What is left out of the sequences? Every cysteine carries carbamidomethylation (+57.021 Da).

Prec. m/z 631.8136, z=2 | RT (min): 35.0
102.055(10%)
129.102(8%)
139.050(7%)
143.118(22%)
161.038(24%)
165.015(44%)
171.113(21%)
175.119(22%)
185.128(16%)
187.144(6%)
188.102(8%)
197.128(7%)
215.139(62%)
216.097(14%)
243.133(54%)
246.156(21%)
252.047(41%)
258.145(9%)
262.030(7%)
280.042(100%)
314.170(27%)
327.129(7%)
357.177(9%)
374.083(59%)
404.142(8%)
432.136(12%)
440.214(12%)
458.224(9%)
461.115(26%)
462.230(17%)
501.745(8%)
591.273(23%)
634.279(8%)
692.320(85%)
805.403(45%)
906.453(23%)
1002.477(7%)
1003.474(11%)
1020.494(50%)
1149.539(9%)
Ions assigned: 175.12 = y1 +R | 246.16 = y2 +A | 462.23 = y4 +SE | 591.27 = y5 +E | 692.32 = y6 +T | 805.40 = y7 +L | 906.45 = y8 +T | 1020.49 = y9 +N | 1149.54 = y10 +E | 243.13 = b2 +LE | 357.18 = b3 +N | 458.22 = b4 +T | 1002.48 = y9-H2O | 1003.47 = y9-NH3 | 501.75 = y9-H2O 2+ | 440.21 = b4-H2O | 215.14 = a2 | 188.10 = int(NT-CO) | 216.10 = int(NT) | 102.06 = immonium E
Possible peptides: {"LENTLTESEAR": "99%"}
Modifications: none; Molecular formula: C51H87N15O22; Monoisotopic mass: 1261.6150 Da; Intensity explained: 52%; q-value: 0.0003; Termini: one end was not made by the enzyme

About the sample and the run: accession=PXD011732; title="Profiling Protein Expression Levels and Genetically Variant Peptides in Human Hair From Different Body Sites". Sample from Homo sapiens. The enzyme used for digestion was trypsin. MS instrument: Q Exactive | fragmentation: HCD.